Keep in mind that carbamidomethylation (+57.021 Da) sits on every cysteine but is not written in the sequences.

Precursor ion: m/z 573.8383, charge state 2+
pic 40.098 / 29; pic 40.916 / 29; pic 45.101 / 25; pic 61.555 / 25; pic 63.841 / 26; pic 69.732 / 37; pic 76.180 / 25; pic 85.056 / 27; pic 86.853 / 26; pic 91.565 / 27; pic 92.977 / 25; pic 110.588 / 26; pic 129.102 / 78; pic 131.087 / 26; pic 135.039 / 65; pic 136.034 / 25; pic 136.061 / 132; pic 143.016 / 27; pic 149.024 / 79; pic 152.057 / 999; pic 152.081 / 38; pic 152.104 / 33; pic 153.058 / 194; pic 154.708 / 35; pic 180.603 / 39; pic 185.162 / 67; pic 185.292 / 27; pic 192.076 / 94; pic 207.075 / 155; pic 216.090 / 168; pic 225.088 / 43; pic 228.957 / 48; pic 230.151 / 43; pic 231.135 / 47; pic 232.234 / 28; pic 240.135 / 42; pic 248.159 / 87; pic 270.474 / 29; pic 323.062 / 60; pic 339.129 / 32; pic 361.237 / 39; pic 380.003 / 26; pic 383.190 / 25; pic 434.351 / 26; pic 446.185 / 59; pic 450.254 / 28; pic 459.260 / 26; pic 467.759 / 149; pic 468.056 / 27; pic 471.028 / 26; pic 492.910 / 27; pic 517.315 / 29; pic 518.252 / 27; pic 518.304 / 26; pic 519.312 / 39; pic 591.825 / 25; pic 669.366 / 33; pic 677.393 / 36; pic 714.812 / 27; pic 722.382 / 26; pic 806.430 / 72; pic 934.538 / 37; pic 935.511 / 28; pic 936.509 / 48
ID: LVKEASSAITK (strong)
Mods: none | Formula: C50H91N13O17 | Theoretical neutral mass: 1145.6656 Da | Mass error: -3.1 ppm | Intensity explained: 16% | Bond coverage: 5 of 10 | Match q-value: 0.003 | From protein: Uncharacterized protein (CHLRE_06g259100v5, A0A2K3DMK6) | Location: 847-857 | Taxon: Chlamydomonas reinhardtii | Precursor neutral mass: 1145.662 Da | Order not fixed by the main ion series: L1-V2, A5-S6, S7-I9, T10-K11
Interpreted peaks:
* 248.16 = y2
* 519.31 = y5
* 677.39 = y7
* 806.43 = y8
* 934.54 = y9
* 467.76 = y9^2
* 129.10 = y1-H2O
* 230.15 = y2-H2O
* 231.14 = y2-NH3
* 185.16 = a2

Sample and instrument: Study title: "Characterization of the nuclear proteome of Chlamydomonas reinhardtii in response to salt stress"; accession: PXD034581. Sample species: Chlamydomonas reinhardtii. Sample details: strain: CC-503 cw92 mt+; material: cells; extract: nuclear proteins; medium: TAP medium; time: 24 h. Peptides were generated by digestion with trypsin. The mass spectrometer was maXis.